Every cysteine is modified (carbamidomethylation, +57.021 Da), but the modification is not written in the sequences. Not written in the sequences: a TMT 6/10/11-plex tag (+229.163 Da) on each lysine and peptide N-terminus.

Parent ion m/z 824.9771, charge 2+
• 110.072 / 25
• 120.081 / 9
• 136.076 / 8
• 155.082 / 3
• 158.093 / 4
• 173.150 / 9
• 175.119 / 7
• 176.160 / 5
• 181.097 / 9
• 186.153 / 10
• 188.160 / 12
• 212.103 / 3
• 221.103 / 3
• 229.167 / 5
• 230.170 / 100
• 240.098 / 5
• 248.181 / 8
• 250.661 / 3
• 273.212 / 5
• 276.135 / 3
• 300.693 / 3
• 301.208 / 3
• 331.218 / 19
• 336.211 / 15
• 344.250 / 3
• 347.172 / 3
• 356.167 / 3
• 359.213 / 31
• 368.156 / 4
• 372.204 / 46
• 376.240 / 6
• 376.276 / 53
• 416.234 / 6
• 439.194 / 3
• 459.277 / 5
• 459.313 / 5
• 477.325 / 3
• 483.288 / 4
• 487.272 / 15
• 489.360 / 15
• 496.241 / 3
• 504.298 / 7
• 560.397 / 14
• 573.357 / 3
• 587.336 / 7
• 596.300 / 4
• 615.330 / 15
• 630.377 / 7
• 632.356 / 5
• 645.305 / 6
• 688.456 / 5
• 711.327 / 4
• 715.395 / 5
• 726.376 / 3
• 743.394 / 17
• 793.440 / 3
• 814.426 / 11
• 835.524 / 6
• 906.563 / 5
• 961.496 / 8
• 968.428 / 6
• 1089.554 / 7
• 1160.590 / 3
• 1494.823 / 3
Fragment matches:
y1 376.276
y2 489.360
y3 560.397
y4 688.456
y5 835.524
y6 906.563
b1 359.213
b2 487.272
b3 615.330
b4 743.394
b5 814.426
b6 961.496
b7 1089.554
b8 1160.590
a1 331.218
a2 459.277
a3 587.336
a4 715.395
internal-QAF 347.172
imm(F) 120.081
cleaved tag 230.170
Top hit: EQQQAFQALK (0.99)
Elemental formula: C68[13C]8H123N17[15N]2O21 | Theoretical neutral mass: 1647.9350 Da | Mass error: +2.8 ppm | Explained intensity: 56% | Precursor neutral mass: 1647.940 Da

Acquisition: The sample under study is from Emiliania huxleyi. The digestion used trypsin. Instrument = Q Exactive HF; fragmentation = HCD.